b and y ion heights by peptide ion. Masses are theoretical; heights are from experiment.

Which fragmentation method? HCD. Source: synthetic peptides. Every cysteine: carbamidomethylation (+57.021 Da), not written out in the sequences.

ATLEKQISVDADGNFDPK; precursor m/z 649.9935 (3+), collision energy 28
147.113	48	y1
173.092	33	b2
244.166	100	y2
436.248	12	b8++
489.712	11	y9++
543.295	21	b10++
543.314	21	b5
636.328	11	b12++
671.372	20	b6
677.325	57	y6
767.381	13	y14++
784.456	41	b7
792.352	65	y7
863.389	48	y8
871.488	29	b8
888.444	19	y16++
978.416	93	y9
1077.485	12	y10

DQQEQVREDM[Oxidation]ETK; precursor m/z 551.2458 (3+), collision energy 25
147.113	1	y1
244.093	25	b2
248.160	4	y2
372.151	3	b3
462.708	11	y7++
501.194	1	b4
507.236	2	b8++
512.242	10	y8++
524.238	4	y4
576.272	12	y9++
640.793	39	y10++
704.822	100	y11++
728.321	3	b6
768.308	2	y6

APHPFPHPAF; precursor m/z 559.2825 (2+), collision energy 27
166.086	43	y1
169.097	18	b2
237.123	12	y2
306.156	35	b3
334.176	46	y3
392.698	28	b7++
406.708	8	y7++
441.224	5	b8++
471.235	4	y4
475.238	100	y8++
476.743	24	b9++
523.764	4	y9++
568.288	15	y5
647.330	5	b6
715.356	9	y6
784.389	33	b7
812.409	55	y7
949.468	8	y8
952.479	6	b9

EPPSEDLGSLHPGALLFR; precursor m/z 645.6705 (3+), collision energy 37
175.119	18	y1
227.103	28	b2
322.187	3	y2
387.237	6	y7++
435.271	4	y3
455.767	5	y8++
548.355	3	y4
584.335	6	y11++
640.877	10	y12++
676.414	10	y6
773.467	100	y7
806.428	10	y15++
854.954	7	y16++
910.526	21	y8
1023.610	6	y9
1110.642	5	y10
1167.663	16	y11
1280.747	4	y12

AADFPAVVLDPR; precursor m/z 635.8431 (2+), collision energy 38
143.081	10	b2
175.119	6	y1
258.108	27	b3
272.172	100	y2
387.199	1	y3
405.177	1	b4
433.758	1	y8++
500.283	1	y4
502.230	1	b5
573.267	1	b6
599.351	2	y5
672.335	1	b7
698.420	2	y6
769.457	3	y7
866.509	12	y8
1013.578	1	y9
1128.605	1	y10